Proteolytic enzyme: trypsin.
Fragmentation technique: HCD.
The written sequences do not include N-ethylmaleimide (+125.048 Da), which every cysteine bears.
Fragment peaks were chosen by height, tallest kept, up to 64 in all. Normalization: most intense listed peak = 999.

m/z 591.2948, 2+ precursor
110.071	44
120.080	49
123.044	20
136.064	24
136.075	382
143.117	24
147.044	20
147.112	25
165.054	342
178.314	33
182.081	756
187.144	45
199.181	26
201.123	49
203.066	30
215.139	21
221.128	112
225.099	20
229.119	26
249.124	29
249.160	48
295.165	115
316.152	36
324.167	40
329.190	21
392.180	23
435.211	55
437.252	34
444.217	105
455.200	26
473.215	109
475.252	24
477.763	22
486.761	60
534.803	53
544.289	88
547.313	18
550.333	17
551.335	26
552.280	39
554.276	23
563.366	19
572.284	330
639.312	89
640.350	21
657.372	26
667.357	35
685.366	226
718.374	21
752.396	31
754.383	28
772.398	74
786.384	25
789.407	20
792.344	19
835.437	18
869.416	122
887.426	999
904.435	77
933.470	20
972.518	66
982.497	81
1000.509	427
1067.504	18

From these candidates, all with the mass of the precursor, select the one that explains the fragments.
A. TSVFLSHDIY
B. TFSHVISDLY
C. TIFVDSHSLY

Candidate B. Matched ions (b and y): 6 for A, 11 for B and 6 for C.

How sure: 0.99
What each peak is:
  110.071 immonium H
  120.080 immonium F
  136.075 immonium Y
  182.081 y1
  201.123 int IS
  203.066 int SD
  221.128 a2
  225.099 int SH
  229.119 int DL
  249.124 b2
  295.165 y2
  316.152 int ISD
  324.167 int SHV
  392.180 y3-H2O
  435.211 b8-H2O++
  437.252 int SHVI
  444.217 b8++
  455.200 b4-H2O
  473.215 b4
  544.289 a5
  554.276 b5-H2O
  572.284 b5
  657.372 a6
  667.357 b6-H2O
  685.366 b6
  754.383 b7-H2O
  772.398 b7
  869.416 b8-H2O
  887.426 b8
  933.470 y8
  972.518 a9
  982.497 b9-H2O
  1000.509 b9